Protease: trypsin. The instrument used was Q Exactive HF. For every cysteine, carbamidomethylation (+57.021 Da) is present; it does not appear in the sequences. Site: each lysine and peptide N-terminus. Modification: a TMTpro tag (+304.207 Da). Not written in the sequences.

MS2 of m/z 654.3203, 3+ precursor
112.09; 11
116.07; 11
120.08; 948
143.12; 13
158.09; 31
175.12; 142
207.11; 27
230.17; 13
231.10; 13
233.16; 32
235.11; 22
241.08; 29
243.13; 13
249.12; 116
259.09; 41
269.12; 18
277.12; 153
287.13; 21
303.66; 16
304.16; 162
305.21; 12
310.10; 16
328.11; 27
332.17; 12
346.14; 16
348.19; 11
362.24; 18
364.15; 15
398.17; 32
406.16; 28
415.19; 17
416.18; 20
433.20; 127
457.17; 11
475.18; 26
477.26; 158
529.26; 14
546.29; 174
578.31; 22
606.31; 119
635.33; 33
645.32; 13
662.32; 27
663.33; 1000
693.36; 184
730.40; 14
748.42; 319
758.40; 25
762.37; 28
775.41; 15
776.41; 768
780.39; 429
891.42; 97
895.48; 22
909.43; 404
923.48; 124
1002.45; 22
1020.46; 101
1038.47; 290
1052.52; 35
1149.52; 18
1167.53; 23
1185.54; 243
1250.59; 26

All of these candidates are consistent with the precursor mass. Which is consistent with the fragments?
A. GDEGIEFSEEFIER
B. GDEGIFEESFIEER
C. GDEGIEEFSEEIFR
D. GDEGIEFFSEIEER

B.

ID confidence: secure
Peak assignments: [(112.09, "imm. R-NH3"), (120.08, "imm. F"), (158.09, "y1-NH3"), (175.12, "y1"), (207.11, "int(SF-CO)"), (231.10, "int(EE-CO)"), (235.11, "int(SF)"), (241.08, "int(EE-H2O)"), (243.13, "int(IE)"), (249.12, "int(FE-CO)"), (259.09, "int(EE)"), (277.12, "int(FE)"), (287.13, "y2-NH3"), (304.16, "y2"), (305.21, "whole tag"), (346.14, "int(ESF-H2O)"), (348.19, "int(SFI)"), (362.24, "b1"), (364.15, "int(ESF)"), (406.16, "int(FEE)"), (415.19, "y3-H2O"), (416.18, "y3-NH3"), (433.20, "y3"), (477.26, "b2"), (529.26, "y4-NH3"), (546.29, "y4"), (578.31, "a3"), (606.31, "b3"), (635.33, "a4"), (645.32, "b4-H2O"), (663.33, "b4"), (693.36, "y5"), (748.42, "a5"), (758.40, "b5-H2O"), (762.37, "y6-H2O"), (776.41, "b5"), (780.39, "y6"), (891.42, "y7-H2O"), (895.48, "a6"), (909.43, "y7"), (923.48, "b6"), (1020.46, "y8-H2O"), (1038.47, "y8"), (1052.52, "b7"), (1167.53, "y9-H2O"), (1185.54, "y9"), (1250.59, "b9-H2O")]